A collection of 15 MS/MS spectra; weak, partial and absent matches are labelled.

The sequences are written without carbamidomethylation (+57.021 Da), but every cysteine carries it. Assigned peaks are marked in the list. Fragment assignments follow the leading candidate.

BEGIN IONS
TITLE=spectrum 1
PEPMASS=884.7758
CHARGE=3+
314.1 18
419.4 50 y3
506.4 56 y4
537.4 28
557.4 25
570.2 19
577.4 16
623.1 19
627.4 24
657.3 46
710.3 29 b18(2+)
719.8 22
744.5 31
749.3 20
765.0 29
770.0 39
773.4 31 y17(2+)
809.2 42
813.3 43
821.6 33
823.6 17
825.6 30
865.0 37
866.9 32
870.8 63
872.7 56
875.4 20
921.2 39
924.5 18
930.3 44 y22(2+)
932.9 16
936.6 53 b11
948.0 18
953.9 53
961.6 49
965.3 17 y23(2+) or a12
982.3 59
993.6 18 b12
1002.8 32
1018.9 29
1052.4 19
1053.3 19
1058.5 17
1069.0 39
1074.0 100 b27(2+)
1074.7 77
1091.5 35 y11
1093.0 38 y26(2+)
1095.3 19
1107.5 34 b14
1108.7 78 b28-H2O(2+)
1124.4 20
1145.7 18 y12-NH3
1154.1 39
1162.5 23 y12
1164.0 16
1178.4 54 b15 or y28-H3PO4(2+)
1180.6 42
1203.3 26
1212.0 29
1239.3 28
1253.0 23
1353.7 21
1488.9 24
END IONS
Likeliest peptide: GAAS(ph)TAALAAAGGGAAAVAAALAATASSPFR (confidence 40%); or GAAST(ph)AALAAAGGGAAAVAAALAATASSPFR (confidence 25%); or other (confidence 35%)
These differ only in where the modification sits.
Measured neutral mass: 2651.306 Da

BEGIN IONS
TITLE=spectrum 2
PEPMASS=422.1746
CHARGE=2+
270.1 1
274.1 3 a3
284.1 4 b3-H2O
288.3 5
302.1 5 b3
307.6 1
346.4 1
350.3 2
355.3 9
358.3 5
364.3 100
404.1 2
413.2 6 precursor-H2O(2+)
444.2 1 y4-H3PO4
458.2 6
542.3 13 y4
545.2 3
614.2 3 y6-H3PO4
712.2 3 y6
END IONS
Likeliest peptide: MGLT(ph)EGR (confidence 70%); or other (confidence 30%)
Measured neutral mass: 842.335 Da

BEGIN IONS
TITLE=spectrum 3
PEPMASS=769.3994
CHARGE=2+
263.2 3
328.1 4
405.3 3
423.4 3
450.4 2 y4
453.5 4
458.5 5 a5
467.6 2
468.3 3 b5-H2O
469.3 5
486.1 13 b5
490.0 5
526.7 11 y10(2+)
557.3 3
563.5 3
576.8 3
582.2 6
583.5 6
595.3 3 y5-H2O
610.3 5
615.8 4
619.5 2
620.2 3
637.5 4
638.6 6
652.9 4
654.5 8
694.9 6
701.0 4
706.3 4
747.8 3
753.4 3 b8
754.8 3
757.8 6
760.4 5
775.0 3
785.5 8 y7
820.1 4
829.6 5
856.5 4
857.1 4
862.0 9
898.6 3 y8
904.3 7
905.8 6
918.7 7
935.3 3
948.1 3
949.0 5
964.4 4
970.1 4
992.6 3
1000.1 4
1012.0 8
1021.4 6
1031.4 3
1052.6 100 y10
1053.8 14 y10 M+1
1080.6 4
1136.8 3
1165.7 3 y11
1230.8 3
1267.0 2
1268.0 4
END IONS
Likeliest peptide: DGVTLPGIDGYFGVK (confidence 80%); or other (confidence 20%)
Measured neutral mass: 1536.784 Da

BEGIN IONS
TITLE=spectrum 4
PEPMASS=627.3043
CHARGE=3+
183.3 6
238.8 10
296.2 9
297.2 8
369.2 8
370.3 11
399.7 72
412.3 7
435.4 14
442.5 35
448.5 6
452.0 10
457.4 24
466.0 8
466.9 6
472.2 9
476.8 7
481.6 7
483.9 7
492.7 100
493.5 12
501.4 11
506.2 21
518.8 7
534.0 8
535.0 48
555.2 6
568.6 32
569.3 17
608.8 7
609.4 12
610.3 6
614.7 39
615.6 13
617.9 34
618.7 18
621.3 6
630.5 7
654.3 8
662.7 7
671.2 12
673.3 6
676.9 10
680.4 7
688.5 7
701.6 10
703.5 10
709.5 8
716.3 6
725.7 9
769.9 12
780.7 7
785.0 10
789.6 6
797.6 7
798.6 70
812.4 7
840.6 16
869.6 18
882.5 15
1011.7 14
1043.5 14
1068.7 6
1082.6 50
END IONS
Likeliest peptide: no reliable match
Measured neutral mass: 1878.891 Da

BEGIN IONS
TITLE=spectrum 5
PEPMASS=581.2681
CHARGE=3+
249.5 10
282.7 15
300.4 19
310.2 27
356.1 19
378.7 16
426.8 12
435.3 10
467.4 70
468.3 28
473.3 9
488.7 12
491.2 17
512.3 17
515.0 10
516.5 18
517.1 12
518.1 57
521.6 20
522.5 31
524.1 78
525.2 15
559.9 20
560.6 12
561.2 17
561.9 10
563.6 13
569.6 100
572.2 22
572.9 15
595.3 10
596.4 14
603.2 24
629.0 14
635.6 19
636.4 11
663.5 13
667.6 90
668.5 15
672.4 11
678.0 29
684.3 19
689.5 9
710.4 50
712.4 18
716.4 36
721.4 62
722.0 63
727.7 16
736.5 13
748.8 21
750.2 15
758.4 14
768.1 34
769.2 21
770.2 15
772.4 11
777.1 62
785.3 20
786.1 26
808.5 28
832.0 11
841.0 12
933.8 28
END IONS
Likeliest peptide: no peptide assigned
Measured neutral mass: 1740.782 Da

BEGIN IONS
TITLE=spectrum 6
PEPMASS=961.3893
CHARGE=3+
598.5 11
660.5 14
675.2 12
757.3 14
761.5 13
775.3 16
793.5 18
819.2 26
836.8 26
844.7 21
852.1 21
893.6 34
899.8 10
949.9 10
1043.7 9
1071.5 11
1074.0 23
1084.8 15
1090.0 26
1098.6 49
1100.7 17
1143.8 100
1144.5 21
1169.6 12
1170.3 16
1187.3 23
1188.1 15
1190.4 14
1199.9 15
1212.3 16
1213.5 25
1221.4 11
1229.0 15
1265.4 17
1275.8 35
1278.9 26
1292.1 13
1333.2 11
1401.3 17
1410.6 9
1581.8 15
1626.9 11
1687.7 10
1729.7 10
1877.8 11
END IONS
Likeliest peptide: not identified
Measured neutral mass: 2881.146 Da

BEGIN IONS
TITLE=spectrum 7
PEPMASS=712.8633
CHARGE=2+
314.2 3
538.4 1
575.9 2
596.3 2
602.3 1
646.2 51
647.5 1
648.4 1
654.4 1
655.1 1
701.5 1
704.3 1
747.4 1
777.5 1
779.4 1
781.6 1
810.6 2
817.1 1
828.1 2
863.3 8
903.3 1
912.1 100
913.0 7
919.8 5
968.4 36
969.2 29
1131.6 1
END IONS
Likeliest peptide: unidentified
Measured neutral mass: 1423.712 Da

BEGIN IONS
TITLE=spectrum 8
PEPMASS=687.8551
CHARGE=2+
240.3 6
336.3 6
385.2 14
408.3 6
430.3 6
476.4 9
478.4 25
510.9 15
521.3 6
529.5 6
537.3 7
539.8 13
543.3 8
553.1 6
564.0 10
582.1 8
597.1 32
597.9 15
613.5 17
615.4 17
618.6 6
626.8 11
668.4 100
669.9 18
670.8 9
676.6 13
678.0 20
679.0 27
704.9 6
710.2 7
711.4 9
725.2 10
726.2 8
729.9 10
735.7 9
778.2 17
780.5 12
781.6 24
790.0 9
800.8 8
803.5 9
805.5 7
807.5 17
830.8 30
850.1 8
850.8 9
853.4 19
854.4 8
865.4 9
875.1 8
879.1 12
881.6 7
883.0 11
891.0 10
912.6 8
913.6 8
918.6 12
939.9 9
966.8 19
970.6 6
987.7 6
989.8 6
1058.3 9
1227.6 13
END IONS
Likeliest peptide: none found
Measured neutral mass: 1373.696 Da

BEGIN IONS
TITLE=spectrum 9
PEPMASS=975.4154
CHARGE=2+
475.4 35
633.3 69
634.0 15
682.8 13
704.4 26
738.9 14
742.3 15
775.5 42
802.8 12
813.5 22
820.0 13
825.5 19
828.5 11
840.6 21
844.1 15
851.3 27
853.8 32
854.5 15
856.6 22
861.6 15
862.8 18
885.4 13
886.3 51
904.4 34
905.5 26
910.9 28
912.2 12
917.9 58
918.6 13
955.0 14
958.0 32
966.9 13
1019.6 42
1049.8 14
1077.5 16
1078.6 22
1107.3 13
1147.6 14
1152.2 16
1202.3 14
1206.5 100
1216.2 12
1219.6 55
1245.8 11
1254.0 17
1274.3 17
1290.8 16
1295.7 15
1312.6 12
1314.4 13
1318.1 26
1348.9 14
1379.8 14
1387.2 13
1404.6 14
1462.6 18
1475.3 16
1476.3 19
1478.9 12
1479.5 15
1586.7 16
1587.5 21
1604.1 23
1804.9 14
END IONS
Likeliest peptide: no confident match
Measured neutral mass: 1948.816 Da

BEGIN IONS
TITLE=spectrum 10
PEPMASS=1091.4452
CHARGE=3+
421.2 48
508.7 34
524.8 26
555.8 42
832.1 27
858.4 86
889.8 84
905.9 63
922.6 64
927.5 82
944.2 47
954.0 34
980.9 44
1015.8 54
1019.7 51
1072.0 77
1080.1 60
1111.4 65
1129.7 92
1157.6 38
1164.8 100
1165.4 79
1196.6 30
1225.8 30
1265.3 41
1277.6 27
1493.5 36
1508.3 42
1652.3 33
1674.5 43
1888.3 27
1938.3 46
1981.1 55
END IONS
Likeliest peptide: not identified
Measured neutral mass: 3271.314 Da

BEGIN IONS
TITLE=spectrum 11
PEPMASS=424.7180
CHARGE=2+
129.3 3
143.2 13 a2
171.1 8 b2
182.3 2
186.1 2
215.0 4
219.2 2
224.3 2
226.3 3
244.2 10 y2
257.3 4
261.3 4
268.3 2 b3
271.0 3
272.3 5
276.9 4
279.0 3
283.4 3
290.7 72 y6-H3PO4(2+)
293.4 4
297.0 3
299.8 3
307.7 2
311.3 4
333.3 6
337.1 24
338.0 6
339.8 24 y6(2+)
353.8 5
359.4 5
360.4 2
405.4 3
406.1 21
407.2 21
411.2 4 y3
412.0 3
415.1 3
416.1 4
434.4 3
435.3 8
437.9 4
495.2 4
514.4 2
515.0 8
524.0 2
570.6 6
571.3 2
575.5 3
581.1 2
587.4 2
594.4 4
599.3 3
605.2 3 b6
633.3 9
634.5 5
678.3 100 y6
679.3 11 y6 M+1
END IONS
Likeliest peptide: GLPGIS(ph)PK (confidence 45%); or other (confidence 55%)
Measured neutral mass: 847.421 Da

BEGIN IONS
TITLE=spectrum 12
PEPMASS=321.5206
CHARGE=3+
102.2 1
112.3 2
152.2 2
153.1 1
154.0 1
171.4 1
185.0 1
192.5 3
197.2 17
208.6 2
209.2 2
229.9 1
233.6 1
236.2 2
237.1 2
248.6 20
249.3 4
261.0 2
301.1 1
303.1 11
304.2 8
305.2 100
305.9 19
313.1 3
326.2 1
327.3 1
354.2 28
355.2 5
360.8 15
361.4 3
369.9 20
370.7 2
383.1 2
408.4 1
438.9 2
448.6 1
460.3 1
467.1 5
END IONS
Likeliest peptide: no confident match
Measured neutral mass: 961.540 Da

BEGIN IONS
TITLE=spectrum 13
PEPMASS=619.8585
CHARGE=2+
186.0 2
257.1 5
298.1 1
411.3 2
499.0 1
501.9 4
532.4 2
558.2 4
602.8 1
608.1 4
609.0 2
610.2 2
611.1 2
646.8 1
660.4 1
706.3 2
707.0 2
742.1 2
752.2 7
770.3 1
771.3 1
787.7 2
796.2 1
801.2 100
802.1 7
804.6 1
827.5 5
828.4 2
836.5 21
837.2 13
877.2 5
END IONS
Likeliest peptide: unassigned
Measured neutral mass: 1237.702 Da

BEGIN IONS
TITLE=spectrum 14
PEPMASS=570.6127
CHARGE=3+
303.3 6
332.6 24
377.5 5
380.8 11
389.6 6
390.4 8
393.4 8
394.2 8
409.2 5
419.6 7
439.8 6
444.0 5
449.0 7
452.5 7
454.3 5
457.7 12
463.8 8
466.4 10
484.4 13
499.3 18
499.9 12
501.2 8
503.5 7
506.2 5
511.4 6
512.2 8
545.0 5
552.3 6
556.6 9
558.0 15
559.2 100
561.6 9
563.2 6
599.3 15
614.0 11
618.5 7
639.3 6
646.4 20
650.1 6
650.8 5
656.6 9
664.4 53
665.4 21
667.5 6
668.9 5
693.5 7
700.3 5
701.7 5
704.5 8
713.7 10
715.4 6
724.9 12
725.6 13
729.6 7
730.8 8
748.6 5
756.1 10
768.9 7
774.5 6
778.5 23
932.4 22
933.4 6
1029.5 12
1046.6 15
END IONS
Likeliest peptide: unassigned
Measured neutral mass: 1708.816 Da

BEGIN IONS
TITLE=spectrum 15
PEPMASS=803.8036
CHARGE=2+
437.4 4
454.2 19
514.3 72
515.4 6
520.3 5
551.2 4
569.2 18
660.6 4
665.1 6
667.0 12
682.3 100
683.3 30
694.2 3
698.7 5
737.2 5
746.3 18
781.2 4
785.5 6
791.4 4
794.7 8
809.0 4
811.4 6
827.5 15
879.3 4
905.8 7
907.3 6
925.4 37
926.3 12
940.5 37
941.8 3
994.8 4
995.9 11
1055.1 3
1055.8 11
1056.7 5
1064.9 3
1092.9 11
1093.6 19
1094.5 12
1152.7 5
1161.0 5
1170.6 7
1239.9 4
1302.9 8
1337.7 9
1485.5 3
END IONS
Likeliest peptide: none found
Measured neutral mass: 1605.593 Da

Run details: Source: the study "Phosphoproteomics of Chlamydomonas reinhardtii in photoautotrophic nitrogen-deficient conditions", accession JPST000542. The study asks which phosphorylation events depend on the kinase TAR1 in Chlamydomonas reinhardtii under photoautotrophic nitrogen-deficient conditions with air containing 5% CO2. Wild type, the tar1-1 mutant and a third line (C1, probably a complemented line) were sampled at 0, 0.5 and 6 h, with four replicates each, for phosphoproteomics. The digest was prepared with trypsin. Acquisition was done on LTQ Orbitrap. The fragment scans are low resolution (about ±0.5 m/z).